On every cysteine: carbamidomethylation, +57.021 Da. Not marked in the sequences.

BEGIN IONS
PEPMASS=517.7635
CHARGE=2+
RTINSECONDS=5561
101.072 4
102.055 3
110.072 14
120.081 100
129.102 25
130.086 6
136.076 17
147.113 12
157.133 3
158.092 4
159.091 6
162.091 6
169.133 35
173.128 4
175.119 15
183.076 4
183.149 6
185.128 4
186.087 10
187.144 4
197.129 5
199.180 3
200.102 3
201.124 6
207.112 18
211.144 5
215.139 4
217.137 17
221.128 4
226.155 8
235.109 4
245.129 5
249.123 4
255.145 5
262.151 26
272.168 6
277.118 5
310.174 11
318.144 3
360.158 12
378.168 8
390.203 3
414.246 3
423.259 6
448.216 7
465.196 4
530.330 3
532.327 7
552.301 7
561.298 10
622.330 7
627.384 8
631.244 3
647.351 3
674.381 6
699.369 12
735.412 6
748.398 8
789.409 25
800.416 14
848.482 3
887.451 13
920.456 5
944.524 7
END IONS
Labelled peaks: y1 +K (147.113); y2 +Y (310.174); y3 +L (423.259); y4 +E (552.301); y5 +F (699.369); y6 +T (800.416); y7 +S (887.451); b2 +FS (235.109); y1-18 (129.102); y1-17 (130.086); b3-18 (318.144); a2 (207.112); int TFE-18 (360.158); int TFE (378.168); int FEL (390.203); int STFE (465.196); immonium E (102.055); immonium F (120.081); immonium Y (136.076)
Peptide: FSTFELYK 99%
Elemental formula: C51H71N9O14
Share of listed intensity explained: 45%
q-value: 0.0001
Source protein: Mitochondrial 2-oxodicarboxylate carrier (Slc25a21, Q8BZ09)
Measured neutral mass: 1033.512 Da
Stretches of unproven order: none

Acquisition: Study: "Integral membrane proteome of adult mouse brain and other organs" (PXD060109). Sample: Mus musculus. Sample details: genotype: wild type; material: spleen; extract: integral membrane fraction (carbonate-extracted); time: adult. Digestion: trypsin.